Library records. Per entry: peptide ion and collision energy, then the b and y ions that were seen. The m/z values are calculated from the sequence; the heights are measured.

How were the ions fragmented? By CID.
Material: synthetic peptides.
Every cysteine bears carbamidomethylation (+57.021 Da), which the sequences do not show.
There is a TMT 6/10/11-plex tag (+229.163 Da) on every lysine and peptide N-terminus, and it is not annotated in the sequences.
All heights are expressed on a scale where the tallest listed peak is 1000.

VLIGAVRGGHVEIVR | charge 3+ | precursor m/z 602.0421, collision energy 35
1) 1475.880;10 "y14"
2) 938.635;10 "b7"
3) 866.484;200 "y8"
4) 815.504;470 "b14++"
5) 809.463;60 "y7"
6) 782.534;80 "b6"
7) 765.970;500 "b13++"
8) 752.441;110 "y6"
9) 738.444;390 "y14++"
10) 709.427;1000 "b12++"
11) 683.465;200 "b5"
12) 681.902;170 "y13++"
13) 644.906;70 "b11++"
14) 625.360;110 "y12++"
15) 615.382;70 "y5"
16) 612.428;70 "b4"
17) 595.372;190 "b10++"
18) 561.331;30 "y10++"
19) 555.407;100 "b3"
20) 526.843;30 "b9++"
21) 516.314;110 "y4"
22) 511.796;80 "y9++"
23) 498.332;30 "b8++"
24) 469.821;160 "b7++"
25) 442.323;120 "b2"
26) 433.746;110 "y8++"
27) 405.235;10 "y7++"
28) 387.271;200 "y3"
29) 376.724;30 "y6++"
30) 329.239;90 "b1"
31) 274.187;20 "y2"
32) 175.119;70 "y1"

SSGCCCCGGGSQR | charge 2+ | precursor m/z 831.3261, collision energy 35
1) 1487.533;464 "b12"
2) 1359.475;393 "b11"
3) 1345.450;643 "y12"
4) 1272.443;464 "b10"
5) 1258.418;250 "y11"
6) 1215.421;536 "b9"
7) 1201.396;36 "y10"
8) 1158.400;500 "b8"
9) 1101.378;500 "b7"
10) 1041.366;322 "y9"
11) 941.348;214 "b6"
12) 881.335;286 "y8"
13) 781.317;1000 "b5"
14) 721.305;286 "y7"
15) 629.713;250 "y11++"
16) 621.286;357 "b4"
17) 601.202;71 "y10++"
18) 561.274;750 "y6"
19) 504.252;107 "y5"
20) 461.256;36 "b3"
21) 447.231;71 "y4"
22) 404.234;250 "b2"
23) 390.210;286 "y3"
24) 317.202;322 "b1"
25) 303.178;71 "y2"

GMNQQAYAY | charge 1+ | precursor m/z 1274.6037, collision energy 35
1) 1093.530;870 "b8"
2) 1022.493;1000 "b7"
3) 859.429;650 "b6"
4) 788.392;470 "b5"
5) 743.336;10 "y6"
6) 660.334;180 "b4"
7) 532.275;80 "b3"
8) 418.232;20 "b2"

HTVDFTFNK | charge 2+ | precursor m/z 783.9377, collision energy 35
1) 1200.646;450 "y8"
2) 1191.600;190 "b8"
3) 1099.599;270 "y7"
4) 1077.557;60 "b7"
5) 1000.530;370 "y6"
6) 930.488;70 "b6"
7) 885.503;1000 "y5"
8) 829.441;120 "b5"
9) 738.435;210 "y4"
10) 682.372;1000 "b4"
11) 637.387;140 "y3"
12) 596.303;10 "b8++"
13) 567.345;150 "b3"
14) 550.303;60 "y7++"
15) 539.282;30 "b7++"
16) 490.319;120 "y2"
17) 468.277;130 "b2"
18) 376.276;370 "y1"
19) 367.229;200 "b1"

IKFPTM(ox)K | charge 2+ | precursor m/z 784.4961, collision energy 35
1) 1225.738;270 "y6"
2) 1192.716;140 "b6"
3) 1045.681;170 "b5"
4) 944.633;20 "b4"
5) 868.480;470 "y5"
6) 847.581;990 "b3"
7) 721.412;640 "y4"
8) 700.512;1000 "b2"
9) 624.359;60 "y3"
10) 613.373;380 "y6++"
11) 596.862;60 "b6++"
12) 523.311;90 "y2"
13) 472.820;90 "b4++"
14) 434.744;30 "y5++"
15) 376.276;440 "y1"
16) 343.254;240 "b1"

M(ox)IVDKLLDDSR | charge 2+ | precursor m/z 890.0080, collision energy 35
1) 1604.897;40 "b10"
2) 1517.865;980 "b9"
3) 1402.838;540 "b8"
4) 1289.726;90 "y9"
5) 1287.811;50 "b7"
6) 1190.658;70 "y8"
7) 1174.727;20 "b6"
8) 1075.631;1000 "y7"
9) 1061.643;30 "b5"
10) 802.952;60 "b10++"
11) 759.436;90 "b9++"
12) 718.373;80 "y6"
13) 704.385;660 "b4"
14) 701.923;120 "b8++"
15) 644.409;20 "b7++"
16) 605.289;50 "y5"
17) 589.358;40 "b3"
18) 538.319;170 "y7++"
19) 531.325;20 "b5++"
20) 492.205;60 "y4"
21) 490.290;50 "b2"
22) 377.178;550 "y3"
23) 262.151;420 "y2"

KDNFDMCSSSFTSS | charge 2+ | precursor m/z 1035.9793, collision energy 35
1) 1777.829;32 "b11"
2) 1630.760;43 "b10"
3) 1543.729;54 "b9"
4) 1484.530;11 "y13"
5) 1456.697;75 "b8"
6) 1369.664;172 "b7"
7) 1209.634;247 "b6"
8) 1078.593;1000 "b5"
9) 993.365;226 "y9"
10) 983.458;677 "b13++"
11) 963.566;151 "b4"
12) 939.942;968 "b12++"
13) 889.418;753 "b11++"
14) 862.325;65 "y8"
15) 816.498;355 "b3"
16) 815.884;462 "b10++"
17) 772.368;441 "b9++"
18) 728.852;247 "b8++"
19) 702.294;785 "y7"
20) 685.336;247 "b7++"
21) 587.428;140 "b1"